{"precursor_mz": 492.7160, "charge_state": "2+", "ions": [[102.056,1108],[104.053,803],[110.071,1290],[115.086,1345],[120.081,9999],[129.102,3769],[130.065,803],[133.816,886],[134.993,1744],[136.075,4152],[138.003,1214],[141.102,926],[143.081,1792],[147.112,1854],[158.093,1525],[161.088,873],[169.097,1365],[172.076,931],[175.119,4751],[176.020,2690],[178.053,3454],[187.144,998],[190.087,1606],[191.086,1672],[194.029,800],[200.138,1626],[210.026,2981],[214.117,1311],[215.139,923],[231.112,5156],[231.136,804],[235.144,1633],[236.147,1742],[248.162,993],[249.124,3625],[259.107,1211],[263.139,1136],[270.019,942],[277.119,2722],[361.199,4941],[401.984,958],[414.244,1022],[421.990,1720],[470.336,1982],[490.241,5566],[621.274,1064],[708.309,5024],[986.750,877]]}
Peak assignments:
y1	175.119
y2	361.199
y3	490.241
y5	708.309
b2	277.119
y1-NH3	158.093
b2-H2O	259.107
a1	102.056
a2	249.124
immonium M	104.053
immonium F	120.081
Rank 1: EFSMEWR
Conf.: 98%
Mods: none
Monoisotopic mass: 983.4171 Da
Bond coverage: 4 of 6
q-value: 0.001
Stretches of unproven order: E1-F2, S3-M4

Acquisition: The digestion used trypsin. Spectra were acquired on Orbitrap Fusion. Fragment m/z values are singly charged equivalents where a charge could be assigned, and as recorded otherwise.